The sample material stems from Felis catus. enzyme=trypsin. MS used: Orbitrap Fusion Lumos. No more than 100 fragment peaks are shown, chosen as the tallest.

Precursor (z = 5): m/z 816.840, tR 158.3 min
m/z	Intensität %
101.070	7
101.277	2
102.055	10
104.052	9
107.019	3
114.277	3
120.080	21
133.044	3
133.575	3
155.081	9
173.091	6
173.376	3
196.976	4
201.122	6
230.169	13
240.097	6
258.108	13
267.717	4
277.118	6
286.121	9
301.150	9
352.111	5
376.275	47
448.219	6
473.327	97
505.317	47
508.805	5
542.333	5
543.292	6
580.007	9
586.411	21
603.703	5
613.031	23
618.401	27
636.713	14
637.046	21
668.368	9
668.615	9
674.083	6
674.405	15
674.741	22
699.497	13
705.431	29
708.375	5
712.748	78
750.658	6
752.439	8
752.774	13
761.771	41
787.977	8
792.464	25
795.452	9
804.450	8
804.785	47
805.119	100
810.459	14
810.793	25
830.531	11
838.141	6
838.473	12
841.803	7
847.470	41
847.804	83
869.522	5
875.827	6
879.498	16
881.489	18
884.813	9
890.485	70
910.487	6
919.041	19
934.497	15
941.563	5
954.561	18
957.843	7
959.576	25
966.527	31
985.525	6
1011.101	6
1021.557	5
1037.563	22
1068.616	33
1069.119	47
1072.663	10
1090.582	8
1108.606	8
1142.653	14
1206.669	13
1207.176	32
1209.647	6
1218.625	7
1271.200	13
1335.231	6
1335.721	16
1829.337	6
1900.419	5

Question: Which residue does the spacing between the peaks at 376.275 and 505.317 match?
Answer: Spacing 129.042 -> glutamate (E), residue mass 129.043.

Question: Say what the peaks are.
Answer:
mz,ion
376.28,y1
505.32,y2
618.40,y3
705.43,y4
792.46,y5
879.50,y6
966.53,y7
1037.56,y8
1108.61,y9
1209.65,y10
787.98,b7(2+)
580.01,b8(3+)
919.04,b9(2+)
613.03,b9(3+)
954.56,b10(2+)
636.71,b10(3+)
1011.10,b11(2+)
674.41,b11(3+)
1068.62,b12(2+)
712.75,b12(3+)
761.77,b13(3+)
1206.67,b14(2+)
804.79,b14(3+)
847.47,b15(3+)
1335.23,b16(2+)
890.49,b16(3+)
957.84,b18(3+)
1090.58,y9-H2O
155.08,AT-H2O internal
173.09,AT internal
201.12,SL internal
240.10,EQ-H2O internal
258.11,EQ internal
277.12,FE internal
101.07,immonium Q
102.06,immonium E
104.05,immonium M
120.08,immonium F
133.04,immonium C(cam)
230.17,whole tag
637.05,b10(3+) 13C
674.74,b11(3+) 13C
805.12,b14(3+) 13C
847.80,b15(3+) 13C
1069.12,b12(2+) 13C
1207.18,b14(2+) 13C
1335.72,b16(2+) 13C

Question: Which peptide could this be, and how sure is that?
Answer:
1. [TMT6plex]-DIK[TMT6plex]EK[TMT6plex]LC[Carbamidomethyl]YVALDFEQEMATAASSSSLEK[TMT6plex]: 0.99

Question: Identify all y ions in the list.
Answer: y1, y2, y3, y4, y5, y6, y7, y8, y9 and y10.

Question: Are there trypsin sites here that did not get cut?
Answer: 2 skipped, after K3 and K5.

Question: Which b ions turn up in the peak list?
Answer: b7, b8, b9, b10, b11, b12, b13, b14, b15, b16 and b18.